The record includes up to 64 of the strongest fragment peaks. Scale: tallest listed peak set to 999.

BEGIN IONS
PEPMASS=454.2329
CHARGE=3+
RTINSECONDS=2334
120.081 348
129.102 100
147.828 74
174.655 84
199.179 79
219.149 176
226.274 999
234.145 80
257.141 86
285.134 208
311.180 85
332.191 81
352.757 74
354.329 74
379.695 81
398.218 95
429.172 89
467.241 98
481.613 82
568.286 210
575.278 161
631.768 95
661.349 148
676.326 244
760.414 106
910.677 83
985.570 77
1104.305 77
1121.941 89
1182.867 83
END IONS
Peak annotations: 120.081 F immonium | 129.102 y1-H2O | 257.141 a2 | 285.134 b2 | 332.191 y3 | 398.218 b3 | 429.172 DQQG internal | 467.241 b4-H2O | 568.286 b5-H2O | 575.278 y5 | 676.326 y6
Ranked matches:
  HFLSTVTDQQGK | 0.90
Elemental formula: C59H93N17O20; Calculated mass: 1359.6783 Da; Error: -1.0 ppm; Bond coverage: 5 of 11; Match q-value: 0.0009; Observed mass: 1359.677 Da; Order taken from the database: H1-F2, S4-V6, D8-Q9, Q10-K12

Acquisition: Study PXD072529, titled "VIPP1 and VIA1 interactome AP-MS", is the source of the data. Species listed for the study: Synechocystis sp. PCC 6803 and Chlamydomonas reinhardtii. Recorded for this sample: extract: co-immunoprecipitation eluate, in-gel trypsin digest. Proteolysis: trypsin. Fragmentation type: HCD.